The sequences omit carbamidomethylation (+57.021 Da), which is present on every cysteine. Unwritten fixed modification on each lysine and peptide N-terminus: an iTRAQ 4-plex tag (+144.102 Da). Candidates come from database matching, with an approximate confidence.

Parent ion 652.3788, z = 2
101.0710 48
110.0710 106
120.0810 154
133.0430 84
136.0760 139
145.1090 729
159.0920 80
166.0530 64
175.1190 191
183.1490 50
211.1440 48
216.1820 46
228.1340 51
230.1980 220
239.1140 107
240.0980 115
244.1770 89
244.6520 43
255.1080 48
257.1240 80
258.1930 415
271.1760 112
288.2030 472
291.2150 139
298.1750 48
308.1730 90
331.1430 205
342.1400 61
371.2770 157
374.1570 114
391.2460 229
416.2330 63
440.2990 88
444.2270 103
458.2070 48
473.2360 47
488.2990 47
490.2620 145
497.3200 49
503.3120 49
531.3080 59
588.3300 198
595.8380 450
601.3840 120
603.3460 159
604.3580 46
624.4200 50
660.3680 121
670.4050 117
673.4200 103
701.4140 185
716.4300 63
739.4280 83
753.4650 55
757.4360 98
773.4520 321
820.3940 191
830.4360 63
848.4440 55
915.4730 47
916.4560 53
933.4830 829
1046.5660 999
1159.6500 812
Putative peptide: LLCGLLSDRL
Estimated confidence: 99%
PTMs: only the fixed ones
Formula: C54[13C]3H102N15[15N]O16S
Calculated monoisotopic mass: 1302.7451 Da
Backbone bonds with an ion: 7 of 9
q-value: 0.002
Species: Mus musculus
Precursor neutral mass: 1302.743 Da
Termini: one end was not made by the enzyme
Residues whose order the peaks leave open: S7-D8, R9-L10
Marked peaks: Imm-C(cam) (133.0430); whole tag (145.1090); a1 (230.1980); b1 (258.1930); y2-NH3 (271.1760); y2 (288.2030); internal LCG (331.1430); b2 (371.2770); internal LCGL (444.2270); y4-NH3 (473.2360); y4 (490.2620); a3 (503.3120); b3 (531.3080); b4 (588.3300); y5 (603.3460); a5 (673.4200); b5 (701.4140); y6 (716.4300); y7 (773.4520); y8-H2O (915.4730); y8-NH3 (916.4560); y8 (933.4830); y9 (1046.5660)

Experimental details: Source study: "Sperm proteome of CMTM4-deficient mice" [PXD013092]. Derived from Mus musculus. Protein cleavage by trypsin. The peptides were measured on Q Exactive.